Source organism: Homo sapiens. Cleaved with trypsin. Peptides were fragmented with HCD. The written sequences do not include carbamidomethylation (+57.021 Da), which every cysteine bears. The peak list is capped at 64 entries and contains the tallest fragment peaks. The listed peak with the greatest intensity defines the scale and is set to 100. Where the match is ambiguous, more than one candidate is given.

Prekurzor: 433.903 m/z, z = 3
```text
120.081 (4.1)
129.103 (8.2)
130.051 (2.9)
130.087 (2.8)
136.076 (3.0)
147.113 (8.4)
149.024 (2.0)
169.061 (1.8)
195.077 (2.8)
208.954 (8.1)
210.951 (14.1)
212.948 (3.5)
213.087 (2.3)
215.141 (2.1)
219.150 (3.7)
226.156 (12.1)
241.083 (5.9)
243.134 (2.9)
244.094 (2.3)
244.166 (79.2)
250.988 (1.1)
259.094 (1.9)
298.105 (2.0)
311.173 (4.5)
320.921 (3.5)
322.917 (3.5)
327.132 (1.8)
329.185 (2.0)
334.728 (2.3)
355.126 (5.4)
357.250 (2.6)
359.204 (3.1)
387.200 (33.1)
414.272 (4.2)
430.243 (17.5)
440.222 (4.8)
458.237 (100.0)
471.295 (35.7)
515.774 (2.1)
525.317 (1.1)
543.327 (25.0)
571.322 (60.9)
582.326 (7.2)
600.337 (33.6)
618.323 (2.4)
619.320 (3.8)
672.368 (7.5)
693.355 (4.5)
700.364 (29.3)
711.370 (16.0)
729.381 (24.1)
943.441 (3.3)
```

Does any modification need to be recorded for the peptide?
The answer is yes: deamidation on Q7.

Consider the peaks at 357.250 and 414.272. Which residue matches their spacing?
Gap of 57.022 observed, consistent with residue mass 57.021 for glycine (G).

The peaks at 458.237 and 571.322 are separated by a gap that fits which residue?
Measured gap 113.085 versus residue mass 113.084: a match to leucine or isoleucine (L/I).

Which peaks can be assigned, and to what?
147.113,y1 +K
244.166,y2 +P
357.250,y3 +L
414.272,y4 +G
471.295,y5 +G
600.337,y6 +Q(+0.98)
729.381,y7 +E
387.200,b3 +RTE
458.237,b4 +A
571.322,b5 +L
700.364,b6 +E
129.103,y1-H2O
130.087,y1-NH3
226.156,y2-H2O
711.370,y7-H2O
440.222,b4-H2O
359.204,a3
430.243,a4
543.327,a5
672.368,a6
215.141,int LE-CO
241.083,int EQ(+0.98)-H2O
243.134,int LE
244.094,int Q(+0.98)GG
259.094,int EQ(+0.98)

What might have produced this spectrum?
RTEALEQ(+0.98)GGLPK
Confidence: 99%

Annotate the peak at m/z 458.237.
The peak at m/z 458.237 is the ion b4, which here means the first 4 residues (RTEA), charge 1+.

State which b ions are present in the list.
b3, b4, b5 and b6.